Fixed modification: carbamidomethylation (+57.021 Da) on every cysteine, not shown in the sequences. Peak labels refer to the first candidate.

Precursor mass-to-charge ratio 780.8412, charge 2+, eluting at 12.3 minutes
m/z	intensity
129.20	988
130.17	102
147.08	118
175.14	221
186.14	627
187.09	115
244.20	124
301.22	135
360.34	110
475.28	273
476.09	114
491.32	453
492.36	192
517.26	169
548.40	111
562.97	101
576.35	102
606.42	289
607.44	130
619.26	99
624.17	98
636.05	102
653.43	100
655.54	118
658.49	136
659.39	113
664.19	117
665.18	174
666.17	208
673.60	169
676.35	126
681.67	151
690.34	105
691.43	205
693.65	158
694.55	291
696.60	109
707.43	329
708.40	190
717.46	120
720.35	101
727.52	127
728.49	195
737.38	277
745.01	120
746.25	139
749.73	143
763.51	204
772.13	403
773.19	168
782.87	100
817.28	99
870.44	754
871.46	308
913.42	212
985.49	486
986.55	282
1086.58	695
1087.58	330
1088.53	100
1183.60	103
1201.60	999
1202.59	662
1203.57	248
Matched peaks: 491.32: y(5), 606.42: y(6), 707.43: y(7), 870.44: y(8), 985.49: y(9), 1086.58: y(10), 1201.60: y(11), 737.38: y(14)^2, 360.34: b(4), 475.28: b(5), 576.35: b(6), 691.43: b(7), 658.49: b(13)^2, 690.34: y(7)-17, 1183.60: y(11)-18, 147.08: a(2), 548.40: a(6), 175.14: y(1) or b(2), 772.13: prec-18^2, 476.09: b(5) M+1, 492.36: y(5) M+1, 607.44: y(6) M+1, 708.40: y(7) M+1, 871.46: y(8) M+1, 986.55: y(9) M+1, 1087.58: y(10) M+1, 1202.59: y(11) M+1
First choice: SSGKDTDYTDSASAR, probability 99%
Modified residues: none | Formula: C61H97N19O29 | Monoisotopic mass: 1559.6700 Da | Cleavages seen: 9 of 14 | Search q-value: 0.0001 | Stretches of unproven order: S2-K4, S11-S13, A14-R15

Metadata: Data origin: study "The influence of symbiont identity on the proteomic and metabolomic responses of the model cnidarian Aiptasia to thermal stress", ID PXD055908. The origin of the sample is Exaiptasia diaphana. The sample: material: host tissue fraction (symbionts removed). The peptides result from digestion with trypsin. Spectra were recorded on Orbitrap Fusion Lumos using HCD fragmentation. Fragment masses are of low resolution, good to about 0.5 m/z.